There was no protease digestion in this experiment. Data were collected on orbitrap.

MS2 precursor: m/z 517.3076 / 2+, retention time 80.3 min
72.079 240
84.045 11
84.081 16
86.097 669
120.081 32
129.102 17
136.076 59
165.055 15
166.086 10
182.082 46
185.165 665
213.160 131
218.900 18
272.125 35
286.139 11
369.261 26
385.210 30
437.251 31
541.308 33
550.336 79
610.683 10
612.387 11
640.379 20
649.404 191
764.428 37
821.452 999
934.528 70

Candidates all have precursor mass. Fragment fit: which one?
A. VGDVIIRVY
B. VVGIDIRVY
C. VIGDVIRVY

Result: C, VIGDVIRVY.

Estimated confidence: firm
Marked peaks:
- immonium V, 72.08
- immonium L/I, 86.10
- immonium Y, 136.08
- y1, 182.08
- a2, 185.17
- b2, 213.16
- int GDV, 272.13
- int IGD, 286.14
- int VIR, 369.26
- b4, 385.21
- y3, 437.25
- y4, 550.34
- y5, 649.40
- y6, 764.43
- y7, 821.45
- y8, 934.53